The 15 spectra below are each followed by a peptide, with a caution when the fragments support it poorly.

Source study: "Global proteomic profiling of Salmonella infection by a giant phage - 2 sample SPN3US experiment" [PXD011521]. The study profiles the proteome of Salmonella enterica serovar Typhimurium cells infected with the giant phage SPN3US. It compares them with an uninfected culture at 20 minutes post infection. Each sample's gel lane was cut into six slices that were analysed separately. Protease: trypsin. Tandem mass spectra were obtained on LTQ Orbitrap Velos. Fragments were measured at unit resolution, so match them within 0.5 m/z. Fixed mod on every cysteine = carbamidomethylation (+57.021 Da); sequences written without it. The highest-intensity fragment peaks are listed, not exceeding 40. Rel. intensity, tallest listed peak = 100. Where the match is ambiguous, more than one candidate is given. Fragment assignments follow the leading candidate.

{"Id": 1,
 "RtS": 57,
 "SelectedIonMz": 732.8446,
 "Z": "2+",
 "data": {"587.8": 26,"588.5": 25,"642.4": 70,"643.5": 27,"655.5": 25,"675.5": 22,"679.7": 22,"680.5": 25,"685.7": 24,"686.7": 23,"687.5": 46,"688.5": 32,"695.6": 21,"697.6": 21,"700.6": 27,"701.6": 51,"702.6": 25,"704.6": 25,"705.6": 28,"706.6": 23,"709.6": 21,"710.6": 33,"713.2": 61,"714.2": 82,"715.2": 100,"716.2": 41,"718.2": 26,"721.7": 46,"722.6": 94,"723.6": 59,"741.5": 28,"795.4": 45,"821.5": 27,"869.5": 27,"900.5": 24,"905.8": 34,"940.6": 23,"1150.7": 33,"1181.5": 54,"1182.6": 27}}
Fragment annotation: y6 (680.5), y7 +D (795.4), y11 (1181.5), y12(2+) +Q (655.5), y11 iso1 (1182.6)
Ranked matches:
  (ac)-LQGDTLDGETAFR (40%)
  something else (60%)

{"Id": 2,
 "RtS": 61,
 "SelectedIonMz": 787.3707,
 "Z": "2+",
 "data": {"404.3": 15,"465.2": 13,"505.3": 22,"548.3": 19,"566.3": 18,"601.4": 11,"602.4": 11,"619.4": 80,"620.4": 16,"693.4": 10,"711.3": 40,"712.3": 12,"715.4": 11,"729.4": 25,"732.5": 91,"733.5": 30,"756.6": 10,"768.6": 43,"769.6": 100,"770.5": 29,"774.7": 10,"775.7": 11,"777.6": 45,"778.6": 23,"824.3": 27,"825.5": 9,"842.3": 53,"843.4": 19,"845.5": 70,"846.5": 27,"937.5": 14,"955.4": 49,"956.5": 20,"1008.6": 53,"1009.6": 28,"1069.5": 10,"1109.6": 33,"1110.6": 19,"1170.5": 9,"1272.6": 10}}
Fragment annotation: y4 (404.3), y5 +T (505.3), y6 +N (619.4), y7 +I (732.5), y8 +I (845.5), y9 +Y (1008.6), y10 +T (1109.6), y11 +Y (1272.6), b4 (465.2), b5 +T (566.3), b6 +Y (729.4), b7 +I (842.3), b8 +I (955.4), b9 +N (1069.5), b10 +T (1170.5), y6-H2O (601.4), y6-NH3 (602.4), y7-NH3 (715.4), b5-H2O (548.3), b6-H2O (711.3), b7-H2O (824.3), b8-H2O (937.5), y6 iso1 (620.4), y7 iso1 (733.5), b7-H2O iso1 (825.5), b7 iso1 (843.4), y8 iso1 (846.5), b8 iso1 (956.5), y9 iso1 (1009.6), y10 iso1 (1110.6)
Ranked matches:
  N(deam)GEYTYIINTTAGR (98%)
Mods: deamidation on N1
Formula: C68H104N18O25
Calculated monoisotopic mass: 1572.7420 Da
Intensity explained: 74%
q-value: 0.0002

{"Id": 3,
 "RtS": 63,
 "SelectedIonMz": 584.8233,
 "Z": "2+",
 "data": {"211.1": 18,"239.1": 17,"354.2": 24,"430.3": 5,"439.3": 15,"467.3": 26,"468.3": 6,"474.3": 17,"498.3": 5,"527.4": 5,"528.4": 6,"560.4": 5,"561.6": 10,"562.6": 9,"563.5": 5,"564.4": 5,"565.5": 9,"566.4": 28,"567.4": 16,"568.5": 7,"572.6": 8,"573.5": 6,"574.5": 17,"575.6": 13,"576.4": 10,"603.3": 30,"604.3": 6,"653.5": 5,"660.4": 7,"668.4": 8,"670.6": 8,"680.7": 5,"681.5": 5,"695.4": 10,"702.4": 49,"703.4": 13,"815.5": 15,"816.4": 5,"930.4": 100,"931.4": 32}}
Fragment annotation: y4 (474.3), y5 +E (603.3), y6 +V (702.4), y7 +I (815.5), y8 +D (930.4), b2 +(+26)-LV (239.1), b3 +D (354.2), b4 +I (467.3), b5 +V (566.4), b6 +E (695.4), a2 (211.1), a4 (439.3), b4 iso1 (468.3), y5 iso1 (604.3), y6 iso1 (703.4), y7 iso1 (816.4), y8 iso1 (931.4)
Ranked matches:
  (+26)-LVDIVEPTEK (80%)
  something else (20%)

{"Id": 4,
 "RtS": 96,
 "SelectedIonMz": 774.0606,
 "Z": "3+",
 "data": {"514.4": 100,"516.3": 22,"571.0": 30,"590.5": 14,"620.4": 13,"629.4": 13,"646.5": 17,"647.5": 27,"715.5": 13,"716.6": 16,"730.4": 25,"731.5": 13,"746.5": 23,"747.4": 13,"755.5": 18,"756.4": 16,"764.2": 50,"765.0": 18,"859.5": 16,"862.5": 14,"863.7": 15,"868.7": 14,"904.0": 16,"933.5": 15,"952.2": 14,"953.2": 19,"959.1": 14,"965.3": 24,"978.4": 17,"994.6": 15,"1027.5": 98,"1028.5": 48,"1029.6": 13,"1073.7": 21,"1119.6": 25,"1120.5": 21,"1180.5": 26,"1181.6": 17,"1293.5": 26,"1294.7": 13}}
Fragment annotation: y4 (516.3), y5 +L (629.4), y6 +T (730.4), y7 +E (859.5), y9 +PA (1027.5), y9(2+) (514.4), y10(2+) +L (571.0), y16(2+) (953.2), b7 (764.2), b9 +DV (978.4), b10 +W(ox) (1180.5), b11 +L (1293.5), b11(2+) (647.5), b19(2+) (1073.7), b7 iso1 (765.0), y9 iso1 (1028.5), b10 iso1 (1181.6), b11 iso1 (1294.7)
Ranked matches:
  STQVYGQDVW(ox)LPAETLDLIR (35%)
  something else (65%)

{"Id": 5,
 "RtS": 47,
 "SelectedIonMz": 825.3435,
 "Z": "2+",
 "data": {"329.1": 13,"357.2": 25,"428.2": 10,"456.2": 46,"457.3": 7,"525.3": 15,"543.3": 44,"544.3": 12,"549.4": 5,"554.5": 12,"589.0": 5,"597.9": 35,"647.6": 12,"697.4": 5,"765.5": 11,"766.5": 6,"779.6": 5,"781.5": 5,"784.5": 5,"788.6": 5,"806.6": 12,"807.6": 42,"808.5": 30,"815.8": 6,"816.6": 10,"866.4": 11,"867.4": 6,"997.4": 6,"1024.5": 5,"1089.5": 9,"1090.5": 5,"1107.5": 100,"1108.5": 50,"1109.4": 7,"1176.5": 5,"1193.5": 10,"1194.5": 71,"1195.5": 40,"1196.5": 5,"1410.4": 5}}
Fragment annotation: y4 (549.4), y6 +DT (765.5), y7 +T (866.4), y10 +PGS (1107.5), y10(2+) (554.5), y11 +S (1194.5), y11(2+) (597.9), y12(2+) +V (647.6), b3 +CN(-nh3)V (357.2), b4 +V (456.2), b5 +S (543.3), b7 +PG (697.4), b8 +S (784.5), y10-H2O (1089.5), y11-H2O (1176.5), y11-H2O(2+) (589.0), b5-H2O (525.3), a3 (329.1), a4 (428.2), precursor-H2O(2+) (816.6), b4 iso1 (457.3), b5 iso1 (544.3), y10 iso1 (1108.5), y11 iso1 (1195.5)
Ranked matches:
  CN(-nh3)VVSPGSTDTDMQR (75%)
  something else (25%)

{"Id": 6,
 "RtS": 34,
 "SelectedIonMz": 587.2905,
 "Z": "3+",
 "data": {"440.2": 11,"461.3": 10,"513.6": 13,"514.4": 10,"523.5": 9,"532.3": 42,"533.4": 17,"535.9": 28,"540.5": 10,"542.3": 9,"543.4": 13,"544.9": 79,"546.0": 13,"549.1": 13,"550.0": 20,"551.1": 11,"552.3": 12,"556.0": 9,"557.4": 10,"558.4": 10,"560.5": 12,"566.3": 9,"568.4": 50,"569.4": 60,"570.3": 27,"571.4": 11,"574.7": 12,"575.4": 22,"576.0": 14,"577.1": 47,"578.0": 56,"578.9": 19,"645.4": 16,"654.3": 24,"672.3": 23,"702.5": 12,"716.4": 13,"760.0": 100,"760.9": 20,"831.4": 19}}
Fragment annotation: y4 (461.3), y5 +A (532.3), y6 +I (645.4), y7 +A (716.4), y8 +D (831.4), y10(2+) +EK (544.9), y13(2+) +EAD (702.5), y14(2+) +D (760.0), b6 (672.3), b6-H2O (654.3), y5 iso1 (533.4)
Ranked matches:
  (ac)-AKDEADEKDAIATVNK (85%)
  something else (15%)
Mods: acetylation on the N-terminus
Formula: C73H122N20O30
Calculated monoisotopic mass: 1758.8636 Da
Intensity explained: 39%
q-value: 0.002

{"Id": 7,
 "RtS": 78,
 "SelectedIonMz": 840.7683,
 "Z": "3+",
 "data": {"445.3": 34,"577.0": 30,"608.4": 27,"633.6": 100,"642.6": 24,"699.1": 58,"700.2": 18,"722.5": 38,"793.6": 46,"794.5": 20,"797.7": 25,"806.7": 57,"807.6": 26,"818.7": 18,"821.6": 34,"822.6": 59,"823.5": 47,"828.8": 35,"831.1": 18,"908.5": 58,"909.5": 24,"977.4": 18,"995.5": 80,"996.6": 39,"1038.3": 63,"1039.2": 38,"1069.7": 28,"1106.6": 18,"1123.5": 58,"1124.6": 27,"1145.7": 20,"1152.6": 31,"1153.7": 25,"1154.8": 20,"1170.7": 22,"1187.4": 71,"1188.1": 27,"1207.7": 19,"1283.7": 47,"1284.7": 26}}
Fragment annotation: y4 (445.3), y5 +Y (608.4), y6 +N (722.5), y7 +A (793.6), y8 +D (908.5), y9 +S (995.5), y10 +Q (1123.5), b11 (1069.7), b12 +T (1170.7), b13 +L (1283.7), b13(2+) (642.6), b14(2+) +L (699.1), b16(2+) +QS (806.7), b20(2+) (1038.3), b23(2+) +GQI (1187.4), y9-H2O (977.4), y10-NH3 (1106.6), y15-H2O(2+) (831.1), b12-H2O(2+) (577.0), b13-H2O(2+) (633.6), b16-H2O(2+) (797.7), y7 iso1 (794.5), y8 iso1 (909.5), y9 iso1 (996.6), y10 iso1 (1124.6), b13 iso1 (1284.7)
Ranked matches:
  LVGTVNAGEEVTLLQSDANYGQIK selected as M+1 (90%)
Mods: none
Formula: C109H179N29O39
Calculated monoisotopic mass: 2518.2915 Da
Intensity explained: 72%
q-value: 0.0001

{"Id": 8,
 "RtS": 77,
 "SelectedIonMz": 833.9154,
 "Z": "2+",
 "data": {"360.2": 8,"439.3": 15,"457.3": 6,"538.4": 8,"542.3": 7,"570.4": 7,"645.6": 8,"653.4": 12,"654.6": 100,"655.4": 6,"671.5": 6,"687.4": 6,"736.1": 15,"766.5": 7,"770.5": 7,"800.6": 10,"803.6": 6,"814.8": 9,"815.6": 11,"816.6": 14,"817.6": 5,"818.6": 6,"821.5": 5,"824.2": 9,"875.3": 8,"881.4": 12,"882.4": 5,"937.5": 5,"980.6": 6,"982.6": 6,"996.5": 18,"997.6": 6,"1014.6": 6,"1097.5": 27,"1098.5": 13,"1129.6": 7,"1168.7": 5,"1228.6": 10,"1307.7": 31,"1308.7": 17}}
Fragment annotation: y4 (538.4), y6 +LD (766.5), y7 +D (881.4), y8 +D (996.5), y9 +T (1097.5), y11 +PI (1307.7), y11(2+) (654.6), y12(2+) +Y (736.1), b3 +(+26)-LGY (360.2), b4 +P (457.3), b5 +I (570.4), b6 +T (671.5), b9 +DDL (1014.6), b10 +D (1129.6), b11 +V (1228.6), y11-H2O(2+) (645.6), a5 (542.3), y3 or b4-H2O (439.3), y5 or b6-H2O (653.4), y7 iso1 (882.4), y9 iso1 (1098.5), y11 iso1 (1308.7)
Ranked matches:
  (+26)-LGYPITDDLDVYTR (85%)
  something else (15%)
Mods: an acetaldehyde adduct on the N-terminus
Calculated monoisotopic mass: 1665.8250 Da
Intensity explained: 73%
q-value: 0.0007

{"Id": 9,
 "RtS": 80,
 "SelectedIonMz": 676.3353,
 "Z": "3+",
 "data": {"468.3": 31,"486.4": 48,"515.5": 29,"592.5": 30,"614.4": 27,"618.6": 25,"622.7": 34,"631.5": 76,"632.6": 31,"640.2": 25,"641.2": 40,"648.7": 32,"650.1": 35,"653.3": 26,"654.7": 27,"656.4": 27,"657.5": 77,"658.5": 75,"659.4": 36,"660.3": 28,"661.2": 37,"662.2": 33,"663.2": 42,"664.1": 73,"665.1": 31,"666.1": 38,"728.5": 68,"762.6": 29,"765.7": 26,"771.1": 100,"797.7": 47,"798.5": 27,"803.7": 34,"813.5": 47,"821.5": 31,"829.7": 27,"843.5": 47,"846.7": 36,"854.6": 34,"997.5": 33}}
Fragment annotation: y8 (728.5), y9 +D (843.5), y10(2+) +W (515.5), y15(2+) (771.1), y16(2+) +T (821.5), b5 (486.4), b10 (997.5), b11(2+) +W (592.5), b12(2+) +D (650.1), b15(2+) +GPA (762.6), b17(2+) +AL (854.6), b5-H2O (468.3)
Ranked matches:
  LSLATPVDEAWDGPAALDGK selected as M+1 (90%)
Mods: none
Formula: C90H140N22O31
Calculated monoisotopic mass: 2025.0055 Da
Intensity explained: 32%
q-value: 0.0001

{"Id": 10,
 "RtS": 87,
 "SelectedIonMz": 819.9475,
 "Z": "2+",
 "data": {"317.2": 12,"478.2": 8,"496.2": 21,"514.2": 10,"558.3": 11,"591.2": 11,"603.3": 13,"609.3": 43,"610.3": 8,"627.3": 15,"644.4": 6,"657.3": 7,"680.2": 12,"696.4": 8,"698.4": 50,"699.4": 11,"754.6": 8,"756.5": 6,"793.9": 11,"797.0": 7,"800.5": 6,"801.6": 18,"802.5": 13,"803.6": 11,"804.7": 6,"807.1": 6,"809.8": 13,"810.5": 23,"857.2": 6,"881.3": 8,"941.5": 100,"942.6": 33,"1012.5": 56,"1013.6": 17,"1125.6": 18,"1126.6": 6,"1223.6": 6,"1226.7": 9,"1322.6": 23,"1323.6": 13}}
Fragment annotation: y3 +GKI (317.2), y6 +DLV (644.4), y9 +PSL (941.5), y10 +A (1012.5), y11 +L (1125.6), y12 +T (1226.7), b5 (514.2), b6 +L (627.3), b7 +A (698.4), b12 (1223.6), b13 +V (1322.6), b15(2+) +GK (754.6), b5-H2O (496.2), b6-H2O (609.3), b7-H2O (680.2), b7 iso1 (699.4), y9 iso1 (942.6), y10 iso1 (1013.6), y11 iso1 (1126.6), b13 iso1 (1323.6)
Ranked matches:
  (+26)-EGEATLAPSLDLVGKI (70%)
  something else (30%)

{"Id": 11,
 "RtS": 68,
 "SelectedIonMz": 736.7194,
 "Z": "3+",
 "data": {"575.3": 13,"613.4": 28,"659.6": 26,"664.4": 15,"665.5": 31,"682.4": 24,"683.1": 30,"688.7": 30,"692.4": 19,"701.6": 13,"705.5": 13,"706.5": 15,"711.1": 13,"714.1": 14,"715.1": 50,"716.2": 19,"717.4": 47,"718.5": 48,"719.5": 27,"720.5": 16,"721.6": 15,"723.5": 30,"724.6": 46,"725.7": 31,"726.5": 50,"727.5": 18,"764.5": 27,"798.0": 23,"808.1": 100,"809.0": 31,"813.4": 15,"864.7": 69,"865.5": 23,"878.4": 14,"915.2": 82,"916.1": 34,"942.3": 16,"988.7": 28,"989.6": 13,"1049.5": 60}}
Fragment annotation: y5 (613.4), y7 +AE (813.4), y11(2+) (665.5), y12(2+) +V (715.1), y13(2+) +V (764.5), y14(2+) +S (808.1), y15(2+) +L (864.7), y16(2+) +T (915.2), y17(2+) +F (988.7), y17(3+) (659.6), y18(3+) +S (688.7), b9 (878.4), b15(2+) (798.0), b6-H2O (575.3)
Ranked matches:
  GSSFTLSVVHLHEAEPEVIR selected as M+1 (99%)
Mods: none
Formula: C98H155N27O31
Calculated monoisotopic mass: 2206.1382 Da
Intensity explained: 44%
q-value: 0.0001

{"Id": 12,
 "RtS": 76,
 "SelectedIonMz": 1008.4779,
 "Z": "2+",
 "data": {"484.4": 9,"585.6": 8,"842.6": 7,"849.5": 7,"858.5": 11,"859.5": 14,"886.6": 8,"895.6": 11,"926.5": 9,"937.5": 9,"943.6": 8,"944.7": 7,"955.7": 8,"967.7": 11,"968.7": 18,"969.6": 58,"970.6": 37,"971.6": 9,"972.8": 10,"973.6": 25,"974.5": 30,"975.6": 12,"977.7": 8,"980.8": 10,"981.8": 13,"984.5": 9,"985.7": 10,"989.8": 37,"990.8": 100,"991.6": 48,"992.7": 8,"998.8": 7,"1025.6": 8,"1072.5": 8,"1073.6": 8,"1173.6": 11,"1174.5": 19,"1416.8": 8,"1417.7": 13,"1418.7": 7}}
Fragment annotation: y7 (859.5), y8 +D (974.5), y10 +TV (1174.5), y12 +NE (1417.7), y15(2+) +QLM (895.6), b7 (842.6), b8 +T (943.6), y15-H2O(2+) (886.6), b8-NH3 (926.5), b9-NH3 (1025.6), y8 iso1 (975.6), y12 iso1 (1418.7)
Ranked matches:
  LIQLMNETVDGDYQ(deam)TFK (70%)
  LIQLMN(deam)ETVDGDYQTFK (5%)
  something else (25%)
Too few site-determining ions to place the modification firmly.

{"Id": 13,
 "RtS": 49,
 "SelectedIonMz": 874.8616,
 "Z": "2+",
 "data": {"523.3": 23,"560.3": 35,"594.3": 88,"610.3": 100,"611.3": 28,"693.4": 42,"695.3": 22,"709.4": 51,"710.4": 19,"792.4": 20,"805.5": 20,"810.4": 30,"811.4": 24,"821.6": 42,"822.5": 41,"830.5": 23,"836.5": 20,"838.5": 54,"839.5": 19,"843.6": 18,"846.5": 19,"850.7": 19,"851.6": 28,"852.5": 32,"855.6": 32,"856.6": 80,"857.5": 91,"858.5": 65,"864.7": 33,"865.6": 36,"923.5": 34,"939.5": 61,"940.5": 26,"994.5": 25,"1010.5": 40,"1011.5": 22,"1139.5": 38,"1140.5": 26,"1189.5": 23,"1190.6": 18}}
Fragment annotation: no assignments
Ranked matches: unknown

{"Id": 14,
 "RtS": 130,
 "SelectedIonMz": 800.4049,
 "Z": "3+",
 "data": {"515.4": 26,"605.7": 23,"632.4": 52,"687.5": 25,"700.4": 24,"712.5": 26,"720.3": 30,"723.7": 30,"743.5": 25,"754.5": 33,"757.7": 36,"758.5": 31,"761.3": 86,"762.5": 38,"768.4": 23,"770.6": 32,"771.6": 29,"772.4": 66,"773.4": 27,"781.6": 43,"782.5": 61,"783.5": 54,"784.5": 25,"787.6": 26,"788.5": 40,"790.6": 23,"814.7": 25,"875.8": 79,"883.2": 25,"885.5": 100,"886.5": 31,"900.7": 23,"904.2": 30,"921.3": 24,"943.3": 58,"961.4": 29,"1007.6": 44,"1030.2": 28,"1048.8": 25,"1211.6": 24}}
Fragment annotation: y5 (632.4), y6 +E (761.3), y8 +SI (961.4), y13(2+) (757.7), y14(2+) +L (814.7), y17(2+) +SGL (943.3), b4 (515.4), b7 +SGL (772.4), b8 +L (885.5), b11(2+) +PEV (605.7), b13(2+) +VE (720.3), b19(2+) (1048.8), y12-H2O(2+) (700.4), b16-H2O(2+) (875.8), b14-H2O(2+) or b7-H2O (754.5), b7 iso1 (773.4), b8 iso1 (886.5)
Ranked matches:
  (+26)-NFNLSGLLPEVVESIEEQAER (40%)
  something else (60%)

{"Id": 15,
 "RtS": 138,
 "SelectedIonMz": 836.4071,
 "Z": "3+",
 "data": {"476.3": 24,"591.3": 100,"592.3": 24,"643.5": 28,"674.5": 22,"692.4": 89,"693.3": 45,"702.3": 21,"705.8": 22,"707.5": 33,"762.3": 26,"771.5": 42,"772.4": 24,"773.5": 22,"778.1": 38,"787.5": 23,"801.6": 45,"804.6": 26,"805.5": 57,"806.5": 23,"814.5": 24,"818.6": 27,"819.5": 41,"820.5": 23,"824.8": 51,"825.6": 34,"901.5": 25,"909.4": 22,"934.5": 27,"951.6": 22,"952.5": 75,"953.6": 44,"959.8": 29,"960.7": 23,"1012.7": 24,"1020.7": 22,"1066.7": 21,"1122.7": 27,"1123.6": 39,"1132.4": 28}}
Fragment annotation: y4 (476.3), y5 +D (591.3), y6 +T (692.4), y7 +L (805.5), y8 +F (952.5), y10 +GL (1122.7), y15(2+) (804.6), y7-H2O (787.5), y8-H2O (934.5), y5 iso1 (592.3), y7 iso1 (806.5), y8 iso1 (953.6)
Ranked matches:
  WDEVGVDVVAE(me)ATGLFLTDETAR (15%)
  WDEVGVDVVAE(me)ATGIFLTDETAR (15%)
  something else (70%)
The I/L forms fit the peaks equally well.